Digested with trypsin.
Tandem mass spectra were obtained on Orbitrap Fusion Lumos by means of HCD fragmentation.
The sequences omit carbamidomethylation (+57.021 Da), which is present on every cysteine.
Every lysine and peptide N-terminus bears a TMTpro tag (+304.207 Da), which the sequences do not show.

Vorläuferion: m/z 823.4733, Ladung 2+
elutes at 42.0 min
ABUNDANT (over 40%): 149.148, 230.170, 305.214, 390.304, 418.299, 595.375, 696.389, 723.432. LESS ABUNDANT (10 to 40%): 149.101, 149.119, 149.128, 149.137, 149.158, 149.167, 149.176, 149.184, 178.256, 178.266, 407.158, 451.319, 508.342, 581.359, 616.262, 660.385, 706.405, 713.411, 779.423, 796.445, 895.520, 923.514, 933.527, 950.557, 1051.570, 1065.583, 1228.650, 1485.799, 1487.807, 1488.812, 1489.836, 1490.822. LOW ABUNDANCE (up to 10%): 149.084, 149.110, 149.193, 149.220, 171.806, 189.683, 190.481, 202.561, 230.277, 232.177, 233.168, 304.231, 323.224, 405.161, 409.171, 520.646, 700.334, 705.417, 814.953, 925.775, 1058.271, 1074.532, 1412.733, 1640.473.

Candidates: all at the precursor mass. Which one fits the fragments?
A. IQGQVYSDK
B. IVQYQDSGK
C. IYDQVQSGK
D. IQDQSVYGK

C

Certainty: confident, 99%
Ions assigned: 418.30 -> b1; 696.39 -> b3; 723.43 -> y4; 595.38 -> y3; 390.30 -> a1; 305.21 -> intact tag; 923.51 -> b5; 1228.65 -> y8; 1051.57 -> b6; 508.34 -> y2; 451.32 -> y1; 950.56 -> y6; 581.36 -> b2; 933.53 -> y6-NH3; 895.52 -> a5; 407.16 -> internal-YDQ; 1065.58 -> y7; 706.41 -> y4-NH3; 814.95 -> precursor-NH3²⁺; 705.42 -> y4-H2O